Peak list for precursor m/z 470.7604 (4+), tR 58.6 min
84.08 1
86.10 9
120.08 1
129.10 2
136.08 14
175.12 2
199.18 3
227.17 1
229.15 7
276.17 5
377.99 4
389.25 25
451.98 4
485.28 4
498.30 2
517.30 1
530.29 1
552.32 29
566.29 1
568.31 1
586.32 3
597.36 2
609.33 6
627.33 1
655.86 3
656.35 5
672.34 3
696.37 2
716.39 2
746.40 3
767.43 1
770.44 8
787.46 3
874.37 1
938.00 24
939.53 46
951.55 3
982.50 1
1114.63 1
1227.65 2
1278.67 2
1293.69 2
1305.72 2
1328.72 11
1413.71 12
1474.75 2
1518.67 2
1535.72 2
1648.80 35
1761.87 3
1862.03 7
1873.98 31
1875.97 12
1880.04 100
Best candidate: KGLADTALKTANSGYLTR
Estimated probability: 0.99
Chemical formula: C81H138N24O27
Precursor mass error: -2.0 ppm
Share of listed intensity explained: 29%
Backbone bonds with an ion: 10 of 17
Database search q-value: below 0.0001
Order not fixed by the main ion series: K1-D5, A7-L8, T10-N12
Assigned peaks: y4 (552.32), y3 (389.25), immonium Y (136.08), b14 (1328.72), immonium L/I (86.10), b8 (770.44), y5 (609.33), y2 (276.17), b14-NH3^2+ (656.35), b5 (485.28), b14-H2O^2+ (655.86), b15^2+ (746.40), b6 (586.32), y1 (175.12), y6 (696.37), b15-NH3 (1474.75), b6-H2O (568.31), y9 (982.50)

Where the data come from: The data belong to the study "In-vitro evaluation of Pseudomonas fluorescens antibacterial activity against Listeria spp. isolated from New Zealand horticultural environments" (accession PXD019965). In terms of species, the sample is from Pseudomonas fluorescens. Recorded for this sample: material: cells; medium: BHI broth; time: 24 h growth; extract: whole-cell lysate, tryptic digest. Protein digestion was performed with trypsin. Acquisition instrument: TripleTOF 6600.